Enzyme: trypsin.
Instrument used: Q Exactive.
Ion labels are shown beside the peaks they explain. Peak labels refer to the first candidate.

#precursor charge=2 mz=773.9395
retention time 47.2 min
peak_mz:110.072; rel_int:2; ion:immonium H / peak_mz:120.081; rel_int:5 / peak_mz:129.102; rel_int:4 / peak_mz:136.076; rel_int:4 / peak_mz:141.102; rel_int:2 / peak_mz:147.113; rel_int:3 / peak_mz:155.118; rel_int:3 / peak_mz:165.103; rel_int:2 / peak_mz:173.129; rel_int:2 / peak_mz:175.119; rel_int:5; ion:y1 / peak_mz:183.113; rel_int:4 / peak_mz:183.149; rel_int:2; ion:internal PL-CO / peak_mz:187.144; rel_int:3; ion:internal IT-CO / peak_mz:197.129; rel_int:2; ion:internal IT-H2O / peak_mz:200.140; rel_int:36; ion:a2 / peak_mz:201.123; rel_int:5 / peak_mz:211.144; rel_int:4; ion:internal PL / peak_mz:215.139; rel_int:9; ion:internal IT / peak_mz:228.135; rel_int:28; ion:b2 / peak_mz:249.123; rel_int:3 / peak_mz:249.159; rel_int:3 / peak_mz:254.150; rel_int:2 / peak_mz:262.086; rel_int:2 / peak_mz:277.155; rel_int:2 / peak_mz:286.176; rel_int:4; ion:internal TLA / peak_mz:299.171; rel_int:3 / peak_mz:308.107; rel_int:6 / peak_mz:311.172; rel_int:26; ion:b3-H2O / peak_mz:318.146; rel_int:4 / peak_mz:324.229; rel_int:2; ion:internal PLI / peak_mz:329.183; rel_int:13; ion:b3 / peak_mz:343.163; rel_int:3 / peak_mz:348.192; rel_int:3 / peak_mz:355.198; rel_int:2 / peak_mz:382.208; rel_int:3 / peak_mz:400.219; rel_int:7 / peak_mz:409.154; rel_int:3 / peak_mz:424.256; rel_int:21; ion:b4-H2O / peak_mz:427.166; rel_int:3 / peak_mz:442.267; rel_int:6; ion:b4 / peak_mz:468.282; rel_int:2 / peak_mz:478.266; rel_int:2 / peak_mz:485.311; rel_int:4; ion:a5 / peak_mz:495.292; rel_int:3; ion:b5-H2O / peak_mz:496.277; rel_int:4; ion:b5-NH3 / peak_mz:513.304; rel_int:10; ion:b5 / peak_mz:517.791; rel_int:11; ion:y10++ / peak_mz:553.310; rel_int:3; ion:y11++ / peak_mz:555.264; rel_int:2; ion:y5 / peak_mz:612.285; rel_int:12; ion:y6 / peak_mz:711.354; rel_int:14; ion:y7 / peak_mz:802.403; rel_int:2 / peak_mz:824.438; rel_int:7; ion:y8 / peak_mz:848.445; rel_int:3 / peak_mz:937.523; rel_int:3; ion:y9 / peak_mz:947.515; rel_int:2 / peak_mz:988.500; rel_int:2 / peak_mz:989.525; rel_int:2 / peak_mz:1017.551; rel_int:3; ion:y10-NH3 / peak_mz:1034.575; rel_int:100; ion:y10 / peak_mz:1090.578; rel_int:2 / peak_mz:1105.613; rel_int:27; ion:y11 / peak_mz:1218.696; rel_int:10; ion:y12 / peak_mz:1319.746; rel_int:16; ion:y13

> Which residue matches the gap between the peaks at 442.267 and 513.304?
Between the peaks lies a gap of 71.037, matching alanine (A), for which the residue mass is 71.037.

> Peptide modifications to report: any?
None to report.

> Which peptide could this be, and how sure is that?
NITLAPLIVGGGHER
Reliability: firm, 99%
Competing matches: -

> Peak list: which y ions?
y1, y5, y6, y7, y8, y9, y10, y11, y12 and y13.